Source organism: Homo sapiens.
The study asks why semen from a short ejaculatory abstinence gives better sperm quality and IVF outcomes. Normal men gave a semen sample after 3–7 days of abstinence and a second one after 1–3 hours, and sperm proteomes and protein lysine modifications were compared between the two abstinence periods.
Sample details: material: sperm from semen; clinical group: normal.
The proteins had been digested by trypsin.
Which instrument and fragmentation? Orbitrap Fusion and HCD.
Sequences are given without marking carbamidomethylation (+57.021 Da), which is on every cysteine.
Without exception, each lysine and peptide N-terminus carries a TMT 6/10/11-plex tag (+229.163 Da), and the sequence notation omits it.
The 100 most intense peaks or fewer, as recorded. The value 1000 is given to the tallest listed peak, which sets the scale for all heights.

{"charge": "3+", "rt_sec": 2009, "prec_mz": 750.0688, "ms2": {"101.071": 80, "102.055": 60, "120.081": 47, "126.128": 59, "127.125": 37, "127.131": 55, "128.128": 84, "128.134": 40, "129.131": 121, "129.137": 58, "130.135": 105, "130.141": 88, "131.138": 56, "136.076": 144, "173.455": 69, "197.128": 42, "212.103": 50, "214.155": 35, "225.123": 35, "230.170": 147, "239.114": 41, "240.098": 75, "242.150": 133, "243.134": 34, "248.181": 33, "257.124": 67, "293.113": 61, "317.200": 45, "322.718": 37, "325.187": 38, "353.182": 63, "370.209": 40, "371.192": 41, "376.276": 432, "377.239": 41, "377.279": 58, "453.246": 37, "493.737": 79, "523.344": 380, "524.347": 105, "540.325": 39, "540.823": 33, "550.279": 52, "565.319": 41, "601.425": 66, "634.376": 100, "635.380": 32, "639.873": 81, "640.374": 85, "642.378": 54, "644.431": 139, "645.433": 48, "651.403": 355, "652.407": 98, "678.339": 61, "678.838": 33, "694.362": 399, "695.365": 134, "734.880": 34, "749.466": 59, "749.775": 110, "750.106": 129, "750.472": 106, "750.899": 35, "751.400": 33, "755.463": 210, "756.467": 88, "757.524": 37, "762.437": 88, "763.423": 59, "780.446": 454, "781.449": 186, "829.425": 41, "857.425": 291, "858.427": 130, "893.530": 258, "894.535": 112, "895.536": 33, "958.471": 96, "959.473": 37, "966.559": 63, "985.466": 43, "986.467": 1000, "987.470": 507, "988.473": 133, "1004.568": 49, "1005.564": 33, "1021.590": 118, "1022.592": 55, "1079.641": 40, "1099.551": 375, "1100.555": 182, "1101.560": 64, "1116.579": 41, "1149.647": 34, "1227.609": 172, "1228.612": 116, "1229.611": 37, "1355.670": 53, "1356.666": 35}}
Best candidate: FSTEYELQQLEQFK
Conf.: 0.99
Lower-ranked matches: none close
Modified residues: only the fixed ones | Error: +0.7 ppm | Explained intensity: 79% | Bond coverage: 12 of 13 | Protein's organism: Homo sapiens | Residues the ladder does not order: S2-T3
Interpreted peaks: 376.276 is y1 +K, 523.344 is y2 +F, 651.403 is y3 +Q, 780.446 is y4 +E, 893.530 is y5 +L, 1021.590 is y6 +Q, 1149.647 is y7 +Q, 377.239 is b1 +F, 565.319 is b3 +ST, 694.362 is b4 +E, 857.425 is b5 +Y, 986.467 is b6 +E, 1099.551 is b7 +L, 1227.609 is b8 +Q, 1355.670 is b9 +Q, 634.376 is y3-NH3, 762.437 is y4-H2O, 763.423 is y4-NH3, 1004.568 is y6-NH3, 829.425 is a5, 958.471 is a6, 214.155 is internal LQ-CO, 225.123 is internal EL-H2O, 242.150 is internal LQ, 243.134 is internal EL, 257.124 is internal QQ, 293.113 is internal EY, 353.182 is internal ELQ-H2O, 370.209 is internal LQQ, 371.192 is internal ELQ, 101.071 is Imm-Q, 102.055 is Imm-E, 120.081 is Imm-F, 136.076 is Imm-Y, 230.170 is cleaved tag, 126.128 is reporter, 127.125 is reporter, 127.131 is reporter, 128.128 is reporter, 128.134 is reporter, 129.131 is reporter, 129.137 is reporter, 130.135 is reporter, 130.141 is reporter, 131.138 is reporter, 377.279 is y1 13C, 524.347 is y2 13C, 635.380 is y3-NH3 13C, 652.407 is y3 13C, 695.365 is b4 13C, 781.449 is y4 13C, 858.427 is b5 13C, 894.535 is y5 13C, 895.536 is y5 13C2, 959.473 is a6 13C, 987.470 is b6 13C, 988.473 is b6 13C2, 1005.564 is y6-NH3 13C, 1022.592 is y6 13C, 1100.555 is b7 13C, 1101.560 is b7 13C2, 1228.612 is b8 13C, 1229.611 is b8 13C2, 1356.666 is b9 13C